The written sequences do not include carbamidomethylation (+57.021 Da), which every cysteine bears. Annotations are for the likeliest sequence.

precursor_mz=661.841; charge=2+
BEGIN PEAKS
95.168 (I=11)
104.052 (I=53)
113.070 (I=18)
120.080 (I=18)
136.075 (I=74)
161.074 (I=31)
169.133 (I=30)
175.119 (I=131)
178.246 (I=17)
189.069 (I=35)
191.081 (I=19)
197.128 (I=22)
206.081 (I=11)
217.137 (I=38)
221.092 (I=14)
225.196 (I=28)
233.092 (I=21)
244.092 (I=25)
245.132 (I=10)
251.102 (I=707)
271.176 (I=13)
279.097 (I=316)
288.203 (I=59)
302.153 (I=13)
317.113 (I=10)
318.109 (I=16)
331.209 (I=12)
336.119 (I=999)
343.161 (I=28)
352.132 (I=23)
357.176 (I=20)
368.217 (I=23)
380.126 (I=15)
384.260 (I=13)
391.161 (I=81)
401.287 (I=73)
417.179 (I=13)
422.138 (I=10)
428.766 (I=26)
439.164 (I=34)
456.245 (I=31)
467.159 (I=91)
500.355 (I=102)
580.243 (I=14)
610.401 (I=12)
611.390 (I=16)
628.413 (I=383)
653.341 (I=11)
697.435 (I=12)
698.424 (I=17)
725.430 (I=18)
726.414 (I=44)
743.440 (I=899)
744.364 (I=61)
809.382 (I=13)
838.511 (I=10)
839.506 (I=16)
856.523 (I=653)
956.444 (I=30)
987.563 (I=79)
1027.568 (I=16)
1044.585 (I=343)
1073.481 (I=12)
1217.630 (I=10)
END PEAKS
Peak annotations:
- 104.05: imm M
- 136.08: imm Y
- 161.07: int. GM-CO
- 175.12: y1
- 189.07: int. GM
- 217.14: int. MI-CO
- 221.09: int. YG
- 244.09: int. DQ
- 245.13: int. MI
- 251.10: a2
- 271.18: y2-NH3
- 279.10: b2
- 288.20: y2
- 302.15: int. GMI
- 318.11: b3-H2O
- 336.12: b3
- 343.16: int. DQV
- 352.13: int. YGM
- 357.18: int. IDQ
- 384.26: y3-NH3
- 401.29: y3
- 417.18: int. GMID
- 428.77: y7 2+
- 439.16: a4
- 456.25: int. IDQV
- 467.16: b4
- 500.36: y4
- 580.24: b5
- 611.39: y5-NH3
- 628.41: y5
- 725.43: y6-H2O
- 726.41: y6-NH3
- 743.44: y6
- 838.51: y7-H2O
- 839.51: y7-NH3
- 856.52: y7
- 987.56: y8
- 1027.57: y9-NH3
- 1044.59: y9
Plausible peptides:
#1 DYGMIDQVLIR [99%]
Mods: none | Chemical formula: C58H95N15O18S | Calculated monoisotopic mass: 1321.6700 Da | Matched intensity: 91% | Precursor neutral mass: 1321.667 Da

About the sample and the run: organism=Prevotella intermedia ATCC 25611 = DSM 20706. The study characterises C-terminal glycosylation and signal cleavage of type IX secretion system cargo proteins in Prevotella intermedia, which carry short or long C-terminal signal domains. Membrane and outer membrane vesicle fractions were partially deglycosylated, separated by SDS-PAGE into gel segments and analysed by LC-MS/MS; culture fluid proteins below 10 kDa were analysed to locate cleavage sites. Sample details: strain: ATCC 25611; medium: brain-heart infusion and tryptic soy broth with hemin, vitamin K and cysteine; time: 24 h growth. The protein sample was treated with trypsin for digestion. Spectra were recorded on Orbitrap Fusion Lumos using HCD fragmentation.